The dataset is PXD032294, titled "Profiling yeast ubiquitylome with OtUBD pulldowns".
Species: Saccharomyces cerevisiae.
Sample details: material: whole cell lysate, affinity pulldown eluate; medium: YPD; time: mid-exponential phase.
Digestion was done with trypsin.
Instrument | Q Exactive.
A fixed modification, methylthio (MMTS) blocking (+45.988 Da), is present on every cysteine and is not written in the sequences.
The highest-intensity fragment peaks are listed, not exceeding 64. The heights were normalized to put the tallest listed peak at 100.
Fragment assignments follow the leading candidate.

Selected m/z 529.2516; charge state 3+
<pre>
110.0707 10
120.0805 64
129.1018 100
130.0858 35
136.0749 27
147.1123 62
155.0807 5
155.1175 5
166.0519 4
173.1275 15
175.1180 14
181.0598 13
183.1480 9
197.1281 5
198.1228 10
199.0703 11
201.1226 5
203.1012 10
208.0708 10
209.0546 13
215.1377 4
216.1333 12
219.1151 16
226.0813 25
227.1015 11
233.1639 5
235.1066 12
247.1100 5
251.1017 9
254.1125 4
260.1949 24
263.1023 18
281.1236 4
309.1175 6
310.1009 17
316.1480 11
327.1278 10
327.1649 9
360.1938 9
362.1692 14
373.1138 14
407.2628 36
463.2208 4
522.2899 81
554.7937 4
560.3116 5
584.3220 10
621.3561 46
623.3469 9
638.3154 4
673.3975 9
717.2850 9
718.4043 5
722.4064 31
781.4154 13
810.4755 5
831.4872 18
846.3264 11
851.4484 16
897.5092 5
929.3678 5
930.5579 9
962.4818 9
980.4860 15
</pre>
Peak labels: 147.1123 y1, 260.1949 y2, 407.2628 y3, 522.2899 y4, 621.3561 y5, 722.4064 y6, 851.4484 y7, 980.4860 y8, 554.7937 y9^2, 129.1018 y1-H2O, 130.0858 y1-NH3, 962.4818 y8-H2O, 226.0813 b2-H2O, 327.1278 b3-CH4SO, 373.1138 b3-H2O, 717.2850 b6-H2O, 846.3264 b7-H2O, 173.1275 internal TV-CO, 198.1228 internal SK-H2O, 201.1226 internal TV, 216.1333 internal SK, 235.1066 internal DF-CO, 263.1023 internal DF, 316.1480 internal TVD, 362.1692 internal VDF, 120.0805 immonium F
Interpretation: ENM(ox)SKEETVDFIK
Estimated probability: 0.99
Modifications: oxidation on M3
Formula: C67H108N16O26S
Error: -0.7 ppm
Intensity explained: 67%
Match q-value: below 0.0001
Protein match: Proteasome subunit beta type-1 (PRE3, P38624)
Protein's organism: Saccharomyces cerevisiae